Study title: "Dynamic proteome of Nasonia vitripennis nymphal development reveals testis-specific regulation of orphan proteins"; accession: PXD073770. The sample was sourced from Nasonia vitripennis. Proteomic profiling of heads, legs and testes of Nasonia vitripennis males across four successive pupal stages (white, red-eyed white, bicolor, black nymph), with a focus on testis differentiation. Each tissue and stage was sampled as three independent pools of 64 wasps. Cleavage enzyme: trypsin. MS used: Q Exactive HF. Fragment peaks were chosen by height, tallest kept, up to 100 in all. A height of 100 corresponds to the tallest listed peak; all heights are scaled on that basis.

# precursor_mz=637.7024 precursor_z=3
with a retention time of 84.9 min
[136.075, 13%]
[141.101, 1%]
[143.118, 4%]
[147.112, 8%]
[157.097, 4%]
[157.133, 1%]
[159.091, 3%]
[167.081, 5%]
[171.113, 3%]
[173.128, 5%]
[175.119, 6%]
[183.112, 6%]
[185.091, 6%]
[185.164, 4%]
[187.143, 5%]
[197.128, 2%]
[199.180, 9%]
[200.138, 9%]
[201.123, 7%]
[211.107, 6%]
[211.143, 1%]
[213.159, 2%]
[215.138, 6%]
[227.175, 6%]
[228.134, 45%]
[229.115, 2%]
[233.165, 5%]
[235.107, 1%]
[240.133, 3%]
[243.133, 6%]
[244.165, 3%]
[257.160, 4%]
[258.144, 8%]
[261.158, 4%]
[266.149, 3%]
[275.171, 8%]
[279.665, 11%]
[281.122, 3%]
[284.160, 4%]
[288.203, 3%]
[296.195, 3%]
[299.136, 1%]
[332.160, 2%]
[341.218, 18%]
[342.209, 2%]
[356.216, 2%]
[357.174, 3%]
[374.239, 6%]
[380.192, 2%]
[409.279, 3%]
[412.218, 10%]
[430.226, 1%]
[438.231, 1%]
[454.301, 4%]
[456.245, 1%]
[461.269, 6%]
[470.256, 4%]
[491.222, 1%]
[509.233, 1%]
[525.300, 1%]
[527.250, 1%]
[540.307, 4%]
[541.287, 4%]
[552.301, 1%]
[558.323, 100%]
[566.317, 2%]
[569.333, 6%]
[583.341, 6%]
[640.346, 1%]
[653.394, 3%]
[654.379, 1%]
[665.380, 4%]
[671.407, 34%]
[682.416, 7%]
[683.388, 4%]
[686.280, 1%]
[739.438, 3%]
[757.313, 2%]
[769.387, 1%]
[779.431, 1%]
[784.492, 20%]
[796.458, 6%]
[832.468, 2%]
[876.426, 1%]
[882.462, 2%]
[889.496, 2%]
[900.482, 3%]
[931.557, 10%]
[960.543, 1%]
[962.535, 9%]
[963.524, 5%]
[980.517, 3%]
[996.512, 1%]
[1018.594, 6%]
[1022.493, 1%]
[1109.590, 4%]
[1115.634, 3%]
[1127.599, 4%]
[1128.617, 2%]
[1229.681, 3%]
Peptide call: LNIIEVGGPSFLLPSVQK (very strong)
Mass error: -1.2 ppm | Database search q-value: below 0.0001 | Protein: Peptidase S1 domain-containing protein (A0A7M7HGU3) | Location: 486-503 | Protein's organism: Nasonia vitripennis | Neutral mass: 1910.085 Da
Marked peaks: 147.112 (y1); 157.097 (int VG); 167.081 (int PS-H2O); 185.091 (int PS); 199.180 (int II-CO); 200.138 (a2); 201.123 (int EV-CO); 211.107 (b2-NH3); 211.143 (int LP); 215.138 (int IE-CO); 227.175 (int II); 228.134 (b2); 229.115 (int EV); 233.165 (int FL-CO); 235.107 (int SF); 243.133 (int IE); 257.160 (y2-H2O); 258.144 (y2-NH3); 261.158 (int FL); 266.149 (int PSV-H2O); 275.171 (y2); 279.665 (y5++); 284.160 (int PSV); 299.136 (int GGPS); 332.160 (int PSF); 341.218 (b3); 356.216 (int IIE); 374.239 (y3); 412.218 (int PSVQ); 454.301 (b4); 461.269 (y4); 540.307 (y5-H2O); 558.323 (y5); 566.317 (b5-NH3); 583.341 (b5); 653.394 (y6-H2O); 654.379 (y6-NH3); 665.380 (b6-NH3); 671.407 (y6); 682.416 (b6); 739.438 (b7); 779.431 (b8-NH3); 784.492 (y7); 796.458 (b8); 931.557 (y8); 962.535 (b10-H2O); 963.524 (b10-NH3); 1018.594 (y9); 1109.590 (b11-H2O); 1115.634 (y10); 1127.599 (b11); 1229.681 (y12)